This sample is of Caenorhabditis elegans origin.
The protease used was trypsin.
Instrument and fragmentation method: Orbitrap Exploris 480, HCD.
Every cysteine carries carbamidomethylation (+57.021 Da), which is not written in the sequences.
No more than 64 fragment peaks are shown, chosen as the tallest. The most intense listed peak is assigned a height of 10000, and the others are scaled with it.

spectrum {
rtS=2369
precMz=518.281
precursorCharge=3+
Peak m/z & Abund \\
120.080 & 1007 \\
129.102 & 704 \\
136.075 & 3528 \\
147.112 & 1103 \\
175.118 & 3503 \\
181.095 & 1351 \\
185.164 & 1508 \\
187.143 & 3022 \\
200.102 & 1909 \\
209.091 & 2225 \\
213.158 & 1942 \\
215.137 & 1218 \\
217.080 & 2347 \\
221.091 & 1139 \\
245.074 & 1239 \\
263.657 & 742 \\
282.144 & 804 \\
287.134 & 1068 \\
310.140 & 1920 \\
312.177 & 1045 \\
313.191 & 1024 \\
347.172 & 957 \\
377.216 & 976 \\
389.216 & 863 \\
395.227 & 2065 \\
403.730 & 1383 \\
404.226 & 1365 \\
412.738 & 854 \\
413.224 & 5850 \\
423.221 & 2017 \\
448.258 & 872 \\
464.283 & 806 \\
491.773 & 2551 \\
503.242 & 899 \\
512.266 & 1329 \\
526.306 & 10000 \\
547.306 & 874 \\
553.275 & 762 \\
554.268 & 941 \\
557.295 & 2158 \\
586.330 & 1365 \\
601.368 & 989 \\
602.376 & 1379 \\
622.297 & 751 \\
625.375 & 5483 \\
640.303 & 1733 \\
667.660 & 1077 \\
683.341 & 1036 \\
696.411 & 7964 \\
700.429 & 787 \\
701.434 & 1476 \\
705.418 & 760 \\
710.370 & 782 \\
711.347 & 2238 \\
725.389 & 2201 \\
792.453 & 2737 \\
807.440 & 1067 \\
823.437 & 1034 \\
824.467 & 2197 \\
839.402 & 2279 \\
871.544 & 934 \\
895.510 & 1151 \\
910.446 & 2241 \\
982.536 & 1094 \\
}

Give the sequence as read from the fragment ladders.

From precursor m/z 518.281 and charge 3+, the neutral mass comes to 1551.821 Da.

y fragments, read from the C-terminus, starting with one water and one proton (19.018):
y1 175.118: +156.100 = R
y2 312.177: +137.059 = H
y3 413.224: +101.047 = T
y4 526.306: +113.082 = L/I
y5 625.375: +99.069 = V
y6 696.411: +71.036 = A
y7 824.467: +128.056 = Q
y8 895.510: +71.043 = A
y9 982.536: +87.026 = S
The whole peptide (MH+) lies 570.29 above the last y ion, matching a gap, left open

That gives <gap 570.29>SAQAVLTHR; these steps do not settle the rest. Mass does not tell L from I, so L stands for either.

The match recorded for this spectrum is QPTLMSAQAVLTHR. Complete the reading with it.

570.29: QPTLM, 570.284 by calculation
Calculated mass 1551.819 Da; observed 1551.821 Da.

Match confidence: confident
Peak identities: 175.118 = y1, 312.177 = y2, 413.224 = y3, 526.306 = y4, 263.657 = y4^2, 625.375 = y5, 313.191 = y5^2, 696.411 = y6, 824.467 = y7, 412.738 = y7^2, 895.510 = y8, 448.258 = y8^2, 982.536 = y9, 491.773 = y9^2, 557.295 = y10^2, 807.440 = y7-NH3, 403.730 = y7-H2O^2, 404.226 = y7-NH3^2, 209.091 = b2-NH3, 310.140 = b3-NH3, 423.221 = b4-NH3, 553.275 = b5-H2O, 640.303 = b6-H2O, 711.347 = b7-H2O, 839.402 = b8-H2O, 910.446 = b9-H2O, 185.164 = internal VL-CO, 187.143 = internal TL-CO, 200.102 = internal AQ, 213.158 = internal VL, 215.137 = internal TL, 287.134 = internal SAQ